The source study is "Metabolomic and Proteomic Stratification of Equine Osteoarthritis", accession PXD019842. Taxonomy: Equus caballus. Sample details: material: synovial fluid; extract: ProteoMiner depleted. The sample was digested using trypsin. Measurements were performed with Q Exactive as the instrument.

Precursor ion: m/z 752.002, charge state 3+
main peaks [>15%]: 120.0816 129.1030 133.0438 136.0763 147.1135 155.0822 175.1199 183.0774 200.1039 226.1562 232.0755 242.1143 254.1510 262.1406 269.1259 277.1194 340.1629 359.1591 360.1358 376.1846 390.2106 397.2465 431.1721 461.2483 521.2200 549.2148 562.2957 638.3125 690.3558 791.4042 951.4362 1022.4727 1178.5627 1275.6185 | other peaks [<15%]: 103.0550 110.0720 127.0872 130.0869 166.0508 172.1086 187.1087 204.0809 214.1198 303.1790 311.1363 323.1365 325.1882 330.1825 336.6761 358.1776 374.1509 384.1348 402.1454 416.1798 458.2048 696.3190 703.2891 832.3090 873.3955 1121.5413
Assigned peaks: {"175.12": "y1 +R", "303.18": "y3 +GA", "390.21": "y4 +S", "461.25": "y5 +A", "562.30": "y6 +T", "690.36": "y7 +Q", "791.40": "y8 +T", "951.44": "y9 +C(cam)", "1022.47": "y10 +A", "1121.54": "y11 +V", "1178.56": "y12 +G", "1275.62": "y13 +P", "638.31": "y13++", "200.10": "b2 +AQ", "360.14": "b3 +C(cam)", "431.17": "b4 +A", "832.31": "b8", "336.68": "y7-H2O++", "183.08": "b2-NH3", "172.11": "a2", "127.09": "internal PG-CO", "155.08": "internal PG", "204.08": "internal C(cam)A-CO", "232.08": "internal C(cam)A", "242.11": "internal PGS", "254.15": "internal PGV", "325.19": "internal PGVA", "402.15": "internal PGSC(cam)", "549.21": "internal PGSC(cam)F", "120.08": "imm F", "133.04": "imm C(cam)"}
Candidate: AQC(cam)APGSC(cam)FPGVAC(cam)TQTASGAR
P(correct): 99%
Modified residues: carbamidomethylation on C3, carbamidomethylation on C8 and carbamidomethylation on C14
Molecular formula: C90H144N30O32S3
Share of listed intensity explained: 68%
Bond coverage: 16 of 21
Protein: Cartilage oligomeric matrix protein (COMP, F6U3D3)
Protein's organism: Equus caballus
Observed mass: 2252.984 Da
Termini: one end was not made by the enzyme
Stretches of unproven order: A1-Q2, P5-C8, G20-A21